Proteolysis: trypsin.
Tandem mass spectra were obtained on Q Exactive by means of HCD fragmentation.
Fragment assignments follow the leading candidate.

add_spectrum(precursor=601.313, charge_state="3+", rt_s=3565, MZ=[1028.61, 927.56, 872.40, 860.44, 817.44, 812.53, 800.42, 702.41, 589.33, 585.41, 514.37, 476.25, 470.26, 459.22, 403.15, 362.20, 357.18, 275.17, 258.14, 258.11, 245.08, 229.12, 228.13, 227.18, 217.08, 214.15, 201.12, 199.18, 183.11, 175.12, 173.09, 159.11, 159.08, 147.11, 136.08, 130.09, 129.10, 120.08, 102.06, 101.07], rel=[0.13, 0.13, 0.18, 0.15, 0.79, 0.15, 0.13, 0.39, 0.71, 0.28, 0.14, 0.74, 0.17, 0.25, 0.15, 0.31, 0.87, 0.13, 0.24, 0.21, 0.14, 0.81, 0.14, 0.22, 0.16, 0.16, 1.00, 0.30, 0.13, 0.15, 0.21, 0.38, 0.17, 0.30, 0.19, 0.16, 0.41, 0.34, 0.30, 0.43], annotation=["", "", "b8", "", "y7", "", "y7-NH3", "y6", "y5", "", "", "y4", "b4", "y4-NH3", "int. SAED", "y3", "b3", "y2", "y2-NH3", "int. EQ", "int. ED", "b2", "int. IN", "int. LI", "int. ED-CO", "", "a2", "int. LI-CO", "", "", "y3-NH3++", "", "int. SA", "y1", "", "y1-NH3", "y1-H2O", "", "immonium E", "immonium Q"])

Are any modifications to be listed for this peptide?
Nope.

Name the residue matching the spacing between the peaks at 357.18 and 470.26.
The distance between the peaks is 113.08, which fits the residue mass of leucine or isoleucine (L/I), 113.08.

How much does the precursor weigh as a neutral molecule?
That works out to 1800.917 Da: (m/z − 1.00728) × 3.

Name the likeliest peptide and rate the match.
  VEQISAEDIDLINSQK, probability 99%

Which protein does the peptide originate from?
FACT complex subunit Ssrp1 (Ssrp, Q05344), residues 40 to 55.

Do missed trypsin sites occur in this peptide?
The peptide contains none.

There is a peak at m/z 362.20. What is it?
The annotation at m/z 362.20 is y3, which stands for the last 3 residues (SQK), charge 1+.

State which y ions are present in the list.
y1, y2, y3, y4, y5, y6 and y7.